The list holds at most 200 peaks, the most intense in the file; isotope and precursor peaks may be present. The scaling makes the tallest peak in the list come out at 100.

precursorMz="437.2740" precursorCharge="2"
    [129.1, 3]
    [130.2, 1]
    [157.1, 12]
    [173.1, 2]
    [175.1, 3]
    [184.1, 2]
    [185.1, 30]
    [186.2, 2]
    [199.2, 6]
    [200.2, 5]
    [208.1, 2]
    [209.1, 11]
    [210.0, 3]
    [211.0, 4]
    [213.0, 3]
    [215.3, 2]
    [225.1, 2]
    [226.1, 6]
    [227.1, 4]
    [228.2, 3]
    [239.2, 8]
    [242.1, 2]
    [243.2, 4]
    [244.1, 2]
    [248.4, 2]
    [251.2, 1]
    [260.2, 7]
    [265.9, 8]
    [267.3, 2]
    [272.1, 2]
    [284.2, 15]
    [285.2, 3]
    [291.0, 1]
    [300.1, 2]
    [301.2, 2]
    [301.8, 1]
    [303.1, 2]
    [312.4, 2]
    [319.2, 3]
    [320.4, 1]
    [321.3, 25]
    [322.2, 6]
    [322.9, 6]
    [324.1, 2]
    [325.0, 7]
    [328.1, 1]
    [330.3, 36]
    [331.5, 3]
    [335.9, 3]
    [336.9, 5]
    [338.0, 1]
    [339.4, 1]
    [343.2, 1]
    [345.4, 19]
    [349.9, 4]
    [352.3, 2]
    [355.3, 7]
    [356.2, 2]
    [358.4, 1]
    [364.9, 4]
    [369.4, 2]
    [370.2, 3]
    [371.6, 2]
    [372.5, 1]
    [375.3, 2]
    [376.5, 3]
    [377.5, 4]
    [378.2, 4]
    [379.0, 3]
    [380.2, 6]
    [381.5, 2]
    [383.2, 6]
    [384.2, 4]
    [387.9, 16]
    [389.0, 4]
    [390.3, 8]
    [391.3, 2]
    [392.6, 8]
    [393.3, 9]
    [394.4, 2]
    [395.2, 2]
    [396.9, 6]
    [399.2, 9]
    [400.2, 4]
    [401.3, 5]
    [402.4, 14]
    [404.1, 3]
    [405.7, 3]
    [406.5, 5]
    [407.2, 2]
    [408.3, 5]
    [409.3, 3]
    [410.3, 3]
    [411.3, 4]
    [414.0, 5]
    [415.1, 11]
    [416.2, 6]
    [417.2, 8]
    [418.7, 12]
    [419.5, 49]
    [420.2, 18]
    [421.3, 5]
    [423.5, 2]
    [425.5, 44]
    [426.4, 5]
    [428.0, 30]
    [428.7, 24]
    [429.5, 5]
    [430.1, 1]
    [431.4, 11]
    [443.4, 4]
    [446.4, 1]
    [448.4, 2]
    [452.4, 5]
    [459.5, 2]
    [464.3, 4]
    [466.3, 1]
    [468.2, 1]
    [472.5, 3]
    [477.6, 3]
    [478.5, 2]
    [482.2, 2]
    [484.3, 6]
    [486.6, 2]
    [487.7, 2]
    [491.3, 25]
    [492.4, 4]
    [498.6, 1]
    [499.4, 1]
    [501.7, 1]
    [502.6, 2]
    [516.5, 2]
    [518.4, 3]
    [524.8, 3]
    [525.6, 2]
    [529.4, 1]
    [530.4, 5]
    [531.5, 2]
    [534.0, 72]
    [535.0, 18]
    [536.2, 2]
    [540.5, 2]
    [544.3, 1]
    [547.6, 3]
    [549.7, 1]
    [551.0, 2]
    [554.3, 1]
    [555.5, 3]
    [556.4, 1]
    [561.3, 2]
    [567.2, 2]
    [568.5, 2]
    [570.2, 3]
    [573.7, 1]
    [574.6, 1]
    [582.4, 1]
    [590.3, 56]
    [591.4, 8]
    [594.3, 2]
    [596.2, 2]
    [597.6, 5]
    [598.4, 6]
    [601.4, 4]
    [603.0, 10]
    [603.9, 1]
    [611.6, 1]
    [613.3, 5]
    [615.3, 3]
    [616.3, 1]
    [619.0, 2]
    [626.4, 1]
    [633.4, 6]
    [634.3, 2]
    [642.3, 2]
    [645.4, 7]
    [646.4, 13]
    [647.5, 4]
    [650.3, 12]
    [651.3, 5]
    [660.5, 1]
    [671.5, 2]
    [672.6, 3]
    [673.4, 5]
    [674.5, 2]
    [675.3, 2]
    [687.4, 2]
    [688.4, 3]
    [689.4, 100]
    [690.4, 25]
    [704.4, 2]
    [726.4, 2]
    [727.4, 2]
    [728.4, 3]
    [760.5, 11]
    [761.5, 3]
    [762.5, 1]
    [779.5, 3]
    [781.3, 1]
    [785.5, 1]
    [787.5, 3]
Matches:
1) IAVVTAATK	almost certain, 98%
Chemical formula: C39H72N10O12
Calculated monoisotopic mass: 872.5331 Da
Precursor mass error: +0.4 ppm
Bonds covered: 6 of 8
Measured neutral mass: 872.533 Da
Peak assignments: 157.1 -> a2, 185.1 -> b2, 284.2 -> b3, 319.2 -> y3, 345.4 -> y7(2+), 383.2 -> b4, 390.3 -> y4, 391.3 -> y4+i, 484.3 -> b5, 491.3 -> y5, 492.4 -> y5+i, 590.3 -> y6, 591.4 -> y6+i, 689.4 -> y7, 690.4 -> y7+i, 760.5 -> y8, 761.5 -> y8+i

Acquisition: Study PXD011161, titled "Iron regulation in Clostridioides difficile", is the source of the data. Taxonomy: Clostridioides difficile 050-P50-2011. Conditions of this sample: material: cells (cytoplasmic proteome); genotype: wild type; treatment: low iron; dose: 0.2 µM iron; time: exponential growth phase; medium: Clostridium difficile minimal medium (CDMM). Enzyme used for proteolysis: trypsin. Instrument: LTQ Orbitrap Elite (fragmentation by CID). Fragment m/z values are accurate only to about 0.5.